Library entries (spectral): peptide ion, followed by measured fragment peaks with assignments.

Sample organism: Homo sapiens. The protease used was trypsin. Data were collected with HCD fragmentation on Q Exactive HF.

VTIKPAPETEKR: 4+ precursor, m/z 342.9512
120.081,27 | 128.107,34 | 129.102,979 | 130.087,97 | 136.076,82
141.103,230 | 143.118,76 | 147.114,92 | 152.071,25 | 157.134,41
158.093,41 y1-NH3 | 167.082,21 | 169.097,173 | 170.061,21 | 173.129,85 a2
175.119,459 y1 | 175.135,23 | 182.129,120 | 183.114,22 b2-H2O | 187.144,473
187.162,27 | 199.108,66 | 201.087,27 | 215.140,28 | 218.150,72
227.103,35 | 229.130,22 | 242.186,27 | 246.157,87 | 258.145,27
271.179,26 | 274.187,36 | 275.119,25 | 279.182,34 | 297.193,73 internal KPA
301.188,26 | 302.694,52 | 303.214,225 y2 | 326.186,25 | 329.185,27
344.992,147 | 345.226,21 | 360.030,354 | 361.026,999 | 371.200,30 y6-H2O++
380.203,268 y6++ | 387.200,75 | 416.266,149 | 417.263,28 | 432.257,23 y3
444.246,144 | 464.249,30 y8++ | 474.270,37 | 501.279,43 | 511.322,41
528.294,35 y9++ | 533.304,232 y4 | 644.339,38 y5-H2O | 662.345,145 y5 | 759.399,441 y6
786.478,26 | 798.987,22 | 830.435,92 y7 | 927.488,114 y8
Chance of being right: 0.99

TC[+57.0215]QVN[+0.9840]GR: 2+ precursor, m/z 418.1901
129.092,10 | 129.103,271 | 130.087,106 | 130.097,19 | 132.081,58
133.043,37 immonium C(cam) | 144.011,10 | 145.097,53 | 147.113,277 | 155.081,40
158.093,100 y1-NH3 | 173.092,142 | 175.119,547 y1 | 175.137,11 | 178.065,42
181.060,11 | 183.113,36 | 187.086,27 | 192.014,23 | 200.139,141
201.087,337 | 201.120,42 | 204.135,42 | 210.023,42 | 215.113,37 y2-NH3
216.114,137 | 218.060,10 | 218.150,999 | 226.020,39 | 227.049,77
232.141,564 y2 | 232.163,10 | 234.091,58 a2 | 244.108,178 | 262.086,95 b2
272.124,59 internal VN[+0.9840]G | 289.096,39 | 301.162,11 | 304.643,12 | 312.130,14
319.161,12 | 329.183,91 | 330.140,47 y3-NH3 | 339.202,34 | 344.170,24
347.165,294 y3 | 383.183,131 | 390.145,24 b3 | 400.220,30 | 401.190,52
429.208,11 y4-NH3 | 446.235,201 y4 | 556.280,46 | 557.269,109 y5-NH3 | 574.294,201 y5
734.325,36 y6
Chance of being right: 0.99

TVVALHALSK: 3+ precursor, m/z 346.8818
120.081,54 | 128.107,123 | 129.102,246 y1-H2O | 130.086,85 y1-NH3 | 132.081,18
133.061,14 | 136.076,80 | 143.118,134 internal VA-CO | 147.113,101 y1 | 155.118,55
157.134,61 internal AL-CO | 158.093,18 | 159.092,69 | 159.113,44 | 171.113,116 internal VA
171.149,81 internal VV-CO | 173.129,999 a2 | 173.154,14 | 175.120,52 | 181.109,20 internal HA-CO
185.129,17 internal AL | 187.145,170 | 196.116,13 | 199.109,14 | 199.127,12
199.145,36 internal VV | 201.123,107 b2 | 209.103,135 internal HA | 215.139,15 | 216.135,58 y2-H2O
223.156,18 internal LH-CO | 229.132,13 | 234.145,133 y2 | 251.151,100 internal LH | 276.065,36
278.166,86 y5++ | 287.144,46 | 304.177,132 | 311.141,21 | 322.187,314 internal ALH
328.170,35 | 329.179,20 | 334.710,19 y6++ | 350.186,16 | 370.226,59 y7++
391.209,16 | 393.221,120 | 401.216,15 | 405.106,13 | 409.220,13 internal HALS
418.265,189 y4 | 421.255,35 internal VALH | 435.272,22 internal LHAL | 470.271,39 | 478.314,18
492.292,50 | 504.288,14 | 506.308,63 | 537.313,37 y5-H2O | 555.325,191 y5
561.295,12 | 593.337,18 | 668.410,121 y6 | 739.449,151 y7
Chance of being right: 0.99